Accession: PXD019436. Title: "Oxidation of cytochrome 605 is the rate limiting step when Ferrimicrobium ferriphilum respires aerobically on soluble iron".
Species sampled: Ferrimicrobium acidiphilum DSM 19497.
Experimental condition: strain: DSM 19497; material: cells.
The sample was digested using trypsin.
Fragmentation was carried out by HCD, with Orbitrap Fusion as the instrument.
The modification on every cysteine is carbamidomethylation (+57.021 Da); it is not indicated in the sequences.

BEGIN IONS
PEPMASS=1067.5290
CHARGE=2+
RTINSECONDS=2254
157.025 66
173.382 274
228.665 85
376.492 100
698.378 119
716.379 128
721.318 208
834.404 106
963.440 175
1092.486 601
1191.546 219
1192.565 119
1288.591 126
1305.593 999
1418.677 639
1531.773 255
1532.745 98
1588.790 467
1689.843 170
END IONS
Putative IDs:
1. IETTTGLINVEEICMASPR, secure, 99%
Mods: only the fixed ones; Molecular formula: C89H152N24O32S2; Precursor mass error: -0.5 ppm; Share of listed intensity explained: 85%; From protein: Malyl-CoA lyase (mcl1, A0A0D8FWP4); Residues: 137-155
Ions assigned:
698.378	b7-H2O
716.379	b7
721.318	y6
834.404	y7
963.440	y8
1092.486	y9
1191.546	y10
1288.591	y11-NH3
1305.593	y11
1418.677	y12
1531.773	y13
1588.790	y14
1689.843	y15